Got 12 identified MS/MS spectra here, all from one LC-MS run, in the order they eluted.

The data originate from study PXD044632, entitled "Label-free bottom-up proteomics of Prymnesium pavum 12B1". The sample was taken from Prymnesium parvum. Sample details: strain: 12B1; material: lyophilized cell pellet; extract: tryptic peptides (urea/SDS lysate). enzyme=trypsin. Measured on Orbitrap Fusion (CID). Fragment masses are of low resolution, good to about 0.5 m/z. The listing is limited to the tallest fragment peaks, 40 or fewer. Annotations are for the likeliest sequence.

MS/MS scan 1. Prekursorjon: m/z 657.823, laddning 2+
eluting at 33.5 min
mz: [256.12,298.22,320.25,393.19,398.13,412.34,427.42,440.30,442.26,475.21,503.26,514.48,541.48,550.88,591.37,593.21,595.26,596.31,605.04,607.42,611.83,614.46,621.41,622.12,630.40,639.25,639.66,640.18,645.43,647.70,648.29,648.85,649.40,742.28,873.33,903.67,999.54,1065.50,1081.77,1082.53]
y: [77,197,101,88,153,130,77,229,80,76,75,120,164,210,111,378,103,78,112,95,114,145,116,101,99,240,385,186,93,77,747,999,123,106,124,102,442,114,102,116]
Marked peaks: [(440.30, "y4"), (614.46, "y6 +SS"), (742.28, "y7 +Q"), (873.33, "y8 +M"), (442.26, "b4"), (648.85, "precursor-H2O++")]
Match: IAEQMQSSPAPR
Posterior probability: 0.90
Molecular formula: C54H91N17O19S
Bond coverage: 4 of 11

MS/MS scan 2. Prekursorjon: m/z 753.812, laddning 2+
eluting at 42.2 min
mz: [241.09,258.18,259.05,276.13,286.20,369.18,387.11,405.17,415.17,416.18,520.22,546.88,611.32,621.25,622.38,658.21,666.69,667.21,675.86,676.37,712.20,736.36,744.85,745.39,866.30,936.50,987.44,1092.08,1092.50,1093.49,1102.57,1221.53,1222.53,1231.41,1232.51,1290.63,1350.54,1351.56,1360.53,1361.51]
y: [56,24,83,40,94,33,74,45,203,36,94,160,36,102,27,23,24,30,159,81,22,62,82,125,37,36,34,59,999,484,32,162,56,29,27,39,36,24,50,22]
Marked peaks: [(276.13, "y2 +EK"), (405.17, "y3 +E"), (520.22, "y4 +D"), (621.25, "y5 +T"), (866.30, "y7 +NM"), (1092.50, "y9 +PE"), (546.88, "y9++"), (1221.53, "y10 +E"), (611.32, "y10++"), (1350.54, "y11 +E"), (675.86, "y11++"), (286.20, "b3 +GVE"), (415.17, "b4 +E"), (987.44, "b9"), (1102.57, "b10 +D"), (1231.41, "b11 +E"), (1360.53, "b12 +E"), (259.05, "y2-NH3"), (744.85, "precursor-H2O++"), (416.18, "b4 13C"), (622.38, "y5 13C"), (1093.49, "y9 13C"), (1222.53, "y10 13C"), (1232.51, "b11 13C"), (1351.56, "y11 13C"), (1361.51, "b12 13C")]
Match: GVEEPENMTDEEK
Posterior probability: 0.99
Molecular formula: C60H95N15O28S
Bond coverage: 9 of 12

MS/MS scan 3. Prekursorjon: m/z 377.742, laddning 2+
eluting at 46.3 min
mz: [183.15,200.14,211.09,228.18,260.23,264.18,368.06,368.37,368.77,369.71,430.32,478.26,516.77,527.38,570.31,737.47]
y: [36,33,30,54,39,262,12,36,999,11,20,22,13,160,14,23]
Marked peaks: [(260.23, "y2 +LK"), (527.38, "y5 +APV"), (264.18, "y5++"), (228.18, "b2 +QV"), (211.09, "b2-NH3"), (478.26, "b5-NH3"), (200.14, "a2"), (368.37, "a4"), (368.77, "precursor-H2O++")]
Match: QVAPVLK
Posterior probability: 0.90
Molecular formula: C35H63N9O9
Bond coverage: 2 of 6

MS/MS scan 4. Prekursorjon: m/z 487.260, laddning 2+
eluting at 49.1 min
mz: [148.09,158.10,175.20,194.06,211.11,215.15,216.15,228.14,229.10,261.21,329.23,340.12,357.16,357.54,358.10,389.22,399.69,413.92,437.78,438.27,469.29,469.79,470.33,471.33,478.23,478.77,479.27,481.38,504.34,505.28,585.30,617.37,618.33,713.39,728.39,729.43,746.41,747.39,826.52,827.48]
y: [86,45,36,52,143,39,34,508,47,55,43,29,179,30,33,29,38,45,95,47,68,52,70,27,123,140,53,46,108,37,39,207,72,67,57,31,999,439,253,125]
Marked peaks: [(148.09, "y1 +E"), (261.21, "y2 +L"), (389.22, "y3 +K"), (504.34, "y4 +D"), (617.37, "y5 +L"), (746.41, "y6 +E"), (437.78, "y7++ +Q"), (228.14, "b2 +VQ"), (357.16, "b3 +E"), (470.33, "b4 +L"), (585.30, "b5 +D"), (713.39, "b6 +K"), (826.52, "b7 +L"), (728.39, "y6-H2O"), (211.11, "b2-NH3"), (340.12, "b3-NH3"), (329.23, "a3"), (478.23, "precursor-H2O++"), (471.33, "b4 13C"), (505.28, "y4 13C"), (618.33, "y5 13C"), (747.39, "y6 13C"), (827.48, "b7 13C")]
Match: VQELDKLE
Posterior probability: 0.99
Molecular formula: C42H72N10O16
Bond coverage: 7 of 7

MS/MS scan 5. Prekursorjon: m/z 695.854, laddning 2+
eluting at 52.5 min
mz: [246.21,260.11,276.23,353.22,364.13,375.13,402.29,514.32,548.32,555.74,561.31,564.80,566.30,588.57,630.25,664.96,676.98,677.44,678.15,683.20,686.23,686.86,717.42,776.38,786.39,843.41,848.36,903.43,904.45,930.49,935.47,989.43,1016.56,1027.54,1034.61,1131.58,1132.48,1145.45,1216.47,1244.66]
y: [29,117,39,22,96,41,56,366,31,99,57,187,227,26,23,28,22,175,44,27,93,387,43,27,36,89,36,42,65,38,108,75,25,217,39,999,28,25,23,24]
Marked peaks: [(402.29, "y4"), (717.42, "y7 +EAD"), (848.36, "y8 +M"), (935.47, "y9 +S"), (1034.61, "y10 +V"), (1131.58, "y11 +P"), (566.30, "y11++"), (260.11, "b2 +MK"), (989.43, "b9"), (1244.66, "b12 +ALA"), (1016.56, "y10-H2O"), (786.39, "b7-NH3"), (686.86, "precursor-H2O++"), (1132.48, "y11 13C")]
Match: MKPVSMEADALAK
Posterior probability: 0.99
Molecular formula: C59H103N15O19S2
Bond coverage: 7 of 12

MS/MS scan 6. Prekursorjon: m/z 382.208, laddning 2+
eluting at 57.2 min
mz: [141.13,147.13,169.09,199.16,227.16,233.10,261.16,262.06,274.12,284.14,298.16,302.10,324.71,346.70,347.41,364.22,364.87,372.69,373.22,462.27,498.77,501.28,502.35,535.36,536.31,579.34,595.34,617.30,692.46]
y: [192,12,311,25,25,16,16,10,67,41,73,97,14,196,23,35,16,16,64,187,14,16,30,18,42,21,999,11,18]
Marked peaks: [(147.13, "y1 +K"), (595.34, "y5"), (298.16, "y5++"), (346.70, "y6++ +P"), (169.09, "b2 +AP"), (141.13, "a2"), (373.22, "precursor-H2O++")]
Match: APPFFGK
Posterior probability: 0.99
Molecular formula: C39H54N8O8
Bond coverage: 3 of 6

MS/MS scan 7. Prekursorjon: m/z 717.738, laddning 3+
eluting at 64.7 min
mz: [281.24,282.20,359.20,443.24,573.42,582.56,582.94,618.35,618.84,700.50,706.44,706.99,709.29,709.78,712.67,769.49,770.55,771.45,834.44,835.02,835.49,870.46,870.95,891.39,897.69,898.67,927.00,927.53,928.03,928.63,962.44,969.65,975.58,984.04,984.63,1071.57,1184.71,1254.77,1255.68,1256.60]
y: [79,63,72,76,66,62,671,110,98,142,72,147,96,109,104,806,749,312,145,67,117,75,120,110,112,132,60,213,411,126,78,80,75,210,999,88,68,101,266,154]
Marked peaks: [(573.42, "y5"), (769.49, "y7 +PV"), (897.69, "y8 +K"), (834.44, "y15++"), (870.46, "y16++ +A"), (927.00, "y17++ +N"), (984.04, "y18++ +L"), (1254.77, "b12"), (443.24, "y4-NH3"), (281.24, "b3-H2O"), (618.84, "b12-H2O++ or y17+++")]
Match: GKLNAQESIELAKPVIQQGK
Posterior probability: 0.90
Molecular formula: C94H163N27O30
Bond coverage: 7 of 19

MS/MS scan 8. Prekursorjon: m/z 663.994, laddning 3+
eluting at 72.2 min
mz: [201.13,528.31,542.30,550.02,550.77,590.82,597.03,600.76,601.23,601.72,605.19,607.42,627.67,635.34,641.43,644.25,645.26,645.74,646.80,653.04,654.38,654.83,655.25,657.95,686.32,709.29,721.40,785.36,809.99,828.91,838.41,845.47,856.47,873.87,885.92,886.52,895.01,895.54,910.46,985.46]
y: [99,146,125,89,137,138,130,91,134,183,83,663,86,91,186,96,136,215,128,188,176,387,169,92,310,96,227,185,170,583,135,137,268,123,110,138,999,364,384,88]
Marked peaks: [(542.30, "y10++"), (590.82, "y11++ +P"), (641.43, "y12++ +T"), (721.40, "y13++ +C[+57.0215]"), (785.36, "y14++ +Q"), (828.91, "y15++ +S"), (910.46, "y16++ +Y"), (607.42, "y16+++"), (645.26, "y17+++ +L"), (709.29, "b6"), (528.31, "y5-H2O")]
Match: GLYSQC[+57.0215]TPHLLSSNSGLR
Posterior probability: 0.90
Molecular formula: C84H136N26O28S
Bond coverage: 8 of 17

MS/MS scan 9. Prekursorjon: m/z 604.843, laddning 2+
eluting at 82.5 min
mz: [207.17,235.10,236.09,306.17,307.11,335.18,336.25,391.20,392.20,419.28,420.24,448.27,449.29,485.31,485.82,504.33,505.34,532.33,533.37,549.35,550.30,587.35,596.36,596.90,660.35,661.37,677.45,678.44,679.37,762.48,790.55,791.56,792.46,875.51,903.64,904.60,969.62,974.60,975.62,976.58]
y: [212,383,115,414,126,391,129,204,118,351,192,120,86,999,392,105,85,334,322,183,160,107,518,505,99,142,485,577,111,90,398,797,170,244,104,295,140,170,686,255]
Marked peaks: [(335.18, "y3 +TSK"), (448.27, "y4 +L"), (549.35, "y5 +T"), (677.45, "y6 +Q"), (790.55, "y7 +I"), (903.64, "y8 +L"), (974.60, "y9 +A"), (235.10, "b2 +YA"), (306.17, "b3 +A"), (419.28, "b4 +L"), (532.33, "b5 +I"), (660.35, "b6 +Q"), (975.62, "b9 +TLT"), (207.17, "a2"), (391.20, "a4"), (504.33, "a5"), (976.58, "b9 13C")]
Match: YAALIQTLTSK
Posterior probability: 0.99
Molecular formula: C55H93N13O17
Bond coverage: 8 of 10

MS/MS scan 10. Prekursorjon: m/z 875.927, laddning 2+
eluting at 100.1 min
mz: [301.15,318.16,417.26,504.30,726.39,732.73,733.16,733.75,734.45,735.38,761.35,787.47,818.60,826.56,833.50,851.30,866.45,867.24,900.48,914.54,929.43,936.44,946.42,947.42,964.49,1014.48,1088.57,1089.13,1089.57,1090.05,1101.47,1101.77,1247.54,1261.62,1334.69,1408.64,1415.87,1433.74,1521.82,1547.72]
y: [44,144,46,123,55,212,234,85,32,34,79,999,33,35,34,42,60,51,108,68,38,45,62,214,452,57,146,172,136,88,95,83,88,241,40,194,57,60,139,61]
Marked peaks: [(318.16, "y3 +NGK"), (417.26, "y4 +V"), (504.30, "y5 +S"), (787.47, "y7 +PW"), (900.48, "y8 +L"), (1014.48, "y9 +N"), (1101.47, "y10 +S"), (1261.62, "y11 +C[+57.0215]"), (1408.64, "y12 +F"), (1521.82, "y13 +L"), (761.35, "y13++"), (851.30, "b7"), (964.49, "b8 +L"), (1247.54, "b10 +PW"), (1334.69, "b11 +S"), (1433.74, "b12 +V"), (1547.72, "b13 +N"), (301.15, "y3-NH3"), (833.50, "b7-H2O"), (946.42, "b8-H2O"), (947.42, "b8-NH3"), (936.44, "a8")]
Match: TQLFC[+57.0215]SNLPWSVNGK
Posterior probability: 0.99
Molecular formula: C78H119N21O23S
Bond coverage: 11 of 14

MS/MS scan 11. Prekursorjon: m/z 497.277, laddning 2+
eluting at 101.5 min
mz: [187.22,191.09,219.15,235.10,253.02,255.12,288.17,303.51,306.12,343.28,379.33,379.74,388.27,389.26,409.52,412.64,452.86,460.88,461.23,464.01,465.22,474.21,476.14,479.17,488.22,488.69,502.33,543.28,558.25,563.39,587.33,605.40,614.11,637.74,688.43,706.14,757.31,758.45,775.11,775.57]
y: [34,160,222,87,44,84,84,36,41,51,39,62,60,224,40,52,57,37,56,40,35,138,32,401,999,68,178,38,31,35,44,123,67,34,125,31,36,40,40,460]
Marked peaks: [(389.26, "y3 +TLR"), (502.33, "y4 +L"), (688.43, "y5 +W"), (775.57, "y6 +S"), (388.27, "y6++"), (219.15, "b2 +AF"), (306.12, "b3 +S"), (605.40, "b5 +WL"), (758.45, "y6-NH3"), (474.21, "b4-H2O"), (587.33, "b5-H2O"), (191.09, "a2"), (288.17, "y2 or b3-H2O"), (488.22, "precursor-H2O++")]
Match: AFSWLTLR
Posterior probability: 0.99
Molecular formula: C48H72N12O11
Bond coverage: 4 of 7

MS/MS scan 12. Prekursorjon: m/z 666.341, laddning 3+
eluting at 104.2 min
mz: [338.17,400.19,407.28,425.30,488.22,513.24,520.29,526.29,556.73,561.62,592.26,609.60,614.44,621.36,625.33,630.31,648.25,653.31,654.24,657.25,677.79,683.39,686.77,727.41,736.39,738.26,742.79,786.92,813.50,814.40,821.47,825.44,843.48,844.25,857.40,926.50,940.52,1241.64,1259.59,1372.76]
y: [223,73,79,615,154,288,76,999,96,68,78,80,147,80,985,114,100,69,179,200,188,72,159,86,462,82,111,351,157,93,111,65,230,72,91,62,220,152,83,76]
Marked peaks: [(338.17, "y2 +YR"), (425.30, "y3 +S"), (526.29, "y4 +T"), (625.33, "y5 +V"), (825.44, "y7 +SL"), (940.52, "y8 +D"), (742.79, "y14++"), (400.19, "b4"), (513.24, "b5 +L"), (614.44, "b6 +T"), (857.40, "b9 +GGE"), (1259.59, "b13"), (630.31, "b13++"), (1372.76, "b14 +L"), (686.77, "b14++"), (736.39, "b15++ +V"), (786.92, "b16++ +T"), (407.28, "y3-H2O"), (683.39, "y13-H2O++"), (653.31, "b7-H2O"), (926.50, "b10-H2O"), (520.29, "b11-H2O++"), (1241.64, "b13-H2O"), (621.36, "b13-H2O++"), (677.79, "b14-H2O++"), (727.41, "b15-H2O++"), (821.47, "b17-H2O++")]
Match: LTNALTGGESLDSLVTSYR
Posterior probability: 0.99
Molecular formula: C85H141N23O32
Bond coverage: 11 of 18